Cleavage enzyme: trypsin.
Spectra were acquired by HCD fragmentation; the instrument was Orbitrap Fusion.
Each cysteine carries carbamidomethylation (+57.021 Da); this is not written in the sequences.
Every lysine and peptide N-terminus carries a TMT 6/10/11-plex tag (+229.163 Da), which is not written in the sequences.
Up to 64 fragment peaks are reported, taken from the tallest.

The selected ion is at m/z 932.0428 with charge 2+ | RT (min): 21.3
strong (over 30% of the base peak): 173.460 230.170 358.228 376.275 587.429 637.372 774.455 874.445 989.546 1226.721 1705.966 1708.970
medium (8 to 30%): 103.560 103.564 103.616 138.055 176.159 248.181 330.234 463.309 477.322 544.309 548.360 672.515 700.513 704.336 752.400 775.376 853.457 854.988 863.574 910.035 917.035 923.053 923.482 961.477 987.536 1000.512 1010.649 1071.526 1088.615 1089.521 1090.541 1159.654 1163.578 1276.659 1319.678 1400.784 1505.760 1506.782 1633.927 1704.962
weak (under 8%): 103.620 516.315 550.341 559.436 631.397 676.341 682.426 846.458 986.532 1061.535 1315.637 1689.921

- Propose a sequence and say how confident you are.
  KIYFTDSSSK - 99%

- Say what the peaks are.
  230.170  intact tag
1226.721  b6
637.372  y4
376.275  y1
587.429  b1
1276.659  y9
1163.578  y8
700.513  b2
1000.512  y7
863.574  b3
1010.649  b4
752.400  y5
463.309  y2
1400.784  b8
672.515  a2
559.436  a1
550.341  y3

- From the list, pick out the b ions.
  b1, b2, b3, b4, b6 and b8.